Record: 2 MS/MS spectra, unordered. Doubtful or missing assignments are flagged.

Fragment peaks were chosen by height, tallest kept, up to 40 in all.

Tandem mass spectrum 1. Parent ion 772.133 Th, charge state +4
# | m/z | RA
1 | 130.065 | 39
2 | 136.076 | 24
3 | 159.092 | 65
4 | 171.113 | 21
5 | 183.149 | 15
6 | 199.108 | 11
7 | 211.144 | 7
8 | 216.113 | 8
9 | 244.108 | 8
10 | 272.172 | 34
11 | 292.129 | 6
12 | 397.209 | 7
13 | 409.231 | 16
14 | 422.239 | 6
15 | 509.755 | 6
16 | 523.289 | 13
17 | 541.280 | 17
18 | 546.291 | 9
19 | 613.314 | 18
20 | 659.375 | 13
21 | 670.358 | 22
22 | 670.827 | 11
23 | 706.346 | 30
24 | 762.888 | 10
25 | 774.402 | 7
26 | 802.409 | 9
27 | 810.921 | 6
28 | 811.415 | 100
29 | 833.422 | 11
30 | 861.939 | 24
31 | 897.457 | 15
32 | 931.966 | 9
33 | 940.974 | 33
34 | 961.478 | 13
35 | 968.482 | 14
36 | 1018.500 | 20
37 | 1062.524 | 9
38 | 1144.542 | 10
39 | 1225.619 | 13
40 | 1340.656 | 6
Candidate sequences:
* RHGLEVAGNQPYAIDPAEDTTVPVHGDAR, probability 0.60
Matched peaks:
imm Y	136.076
internal AIDP	397.209
b15+++	541.280
b15-H2O++	802.409
b15++	811.415
y8-NH3	833.422
b10	1062.524

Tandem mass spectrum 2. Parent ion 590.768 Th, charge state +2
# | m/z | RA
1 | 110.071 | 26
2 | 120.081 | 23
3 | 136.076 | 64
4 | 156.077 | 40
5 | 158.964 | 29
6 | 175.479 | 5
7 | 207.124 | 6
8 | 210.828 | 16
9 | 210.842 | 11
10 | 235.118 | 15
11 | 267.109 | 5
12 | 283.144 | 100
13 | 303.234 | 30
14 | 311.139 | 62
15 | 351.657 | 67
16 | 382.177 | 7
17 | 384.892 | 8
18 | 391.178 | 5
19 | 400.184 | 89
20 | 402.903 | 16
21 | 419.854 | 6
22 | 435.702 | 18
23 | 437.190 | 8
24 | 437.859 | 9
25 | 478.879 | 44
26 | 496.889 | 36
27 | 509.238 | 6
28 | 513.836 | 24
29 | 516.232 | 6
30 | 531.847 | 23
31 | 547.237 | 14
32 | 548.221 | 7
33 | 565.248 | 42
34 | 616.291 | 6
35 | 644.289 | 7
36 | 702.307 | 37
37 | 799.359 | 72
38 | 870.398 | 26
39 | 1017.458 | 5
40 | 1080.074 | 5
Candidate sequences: not identified

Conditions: Protease used: trypsin. The measurements were made on Q Exactive HF.